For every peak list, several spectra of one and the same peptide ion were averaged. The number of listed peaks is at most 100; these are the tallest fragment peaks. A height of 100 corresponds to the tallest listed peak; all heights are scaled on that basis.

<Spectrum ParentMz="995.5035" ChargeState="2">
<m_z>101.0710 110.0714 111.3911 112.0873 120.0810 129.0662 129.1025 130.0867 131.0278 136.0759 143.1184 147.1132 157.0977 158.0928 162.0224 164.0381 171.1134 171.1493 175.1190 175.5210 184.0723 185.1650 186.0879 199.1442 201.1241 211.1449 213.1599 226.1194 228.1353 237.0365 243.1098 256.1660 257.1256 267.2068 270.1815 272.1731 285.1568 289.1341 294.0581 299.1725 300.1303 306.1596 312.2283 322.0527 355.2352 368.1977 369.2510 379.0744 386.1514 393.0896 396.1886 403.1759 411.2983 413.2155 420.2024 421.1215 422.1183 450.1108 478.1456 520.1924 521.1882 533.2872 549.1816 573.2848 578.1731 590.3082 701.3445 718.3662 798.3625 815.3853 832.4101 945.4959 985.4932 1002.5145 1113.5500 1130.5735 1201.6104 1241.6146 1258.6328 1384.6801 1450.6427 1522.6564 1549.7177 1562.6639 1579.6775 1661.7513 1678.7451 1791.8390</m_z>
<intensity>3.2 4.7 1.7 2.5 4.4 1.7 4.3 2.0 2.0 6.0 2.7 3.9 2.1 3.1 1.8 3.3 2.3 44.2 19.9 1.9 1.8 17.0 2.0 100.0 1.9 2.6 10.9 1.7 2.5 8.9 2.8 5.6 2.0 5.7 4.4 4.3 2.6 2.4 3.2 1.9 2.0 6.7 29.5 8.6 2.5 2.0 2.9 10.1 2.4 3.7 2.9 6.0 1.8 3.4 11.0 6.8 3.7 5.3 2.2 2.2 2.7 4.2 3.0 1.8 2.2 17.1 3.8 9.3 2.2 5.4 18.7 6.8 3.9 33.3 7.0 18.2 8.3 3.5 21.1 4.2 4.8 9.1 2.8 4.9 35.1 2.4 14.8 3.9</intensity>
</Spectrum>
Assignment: [+104.0262]-VVIVGC[+57.0215]GAQGLNQGLNMR, 0.99
PTMs: benzoylation on the N-terminus and carbamidomethylation on C6; Molecular formula: C85H140N26O25S2; Calculated monoisotopic mass: 1988.9924 Da; Protein match: Ketol-acid reductoisomerase (NADP(+)) (ilvC, P05793); Protein positions: 40-57; Order taken from the database: V1-C6
Labelled peaks: y9 at 1002.5145 | int. VIV at 312.2283 | y12 at 1258.6328 | y1 at 175.1190 | y7 at 832.4101 | y10 at 1130.5735 | y5 at 590.3082 | y3 at 420.2024 | y6 at 718.3662 | y11 at 1201.6104 | y10-NH3 at 1113.5500 | y8 at 945.4959 | y2 at 306.1596 | y3-NH3 at 403.1759 | y7-NH3 at 815.3853 | int. IVG at 270.1815 | y4 at 533.2872 | y9-NH3 at 985.4932 | y6-NH3 at 701.3445 | y12-NH3 at 1241.6146 | int. QGLN at 413.2155 | Imm-Q at 101.0710 | y1-NH3 at 158.0928 | int. VIVG at 369.2510 | b2-H2O at 285.1568 | Imm-R-NH3 at 112.0873 | y2-NH3 at 289.1341 | int. NQG at 300.1303 | int. GAQ at 257.1256 | int. QGL at 299.1725 | y5-NH3 at 573.2848

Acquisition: Organism of origin: Escherichia coli. The peptide ions were fragmented by HCD.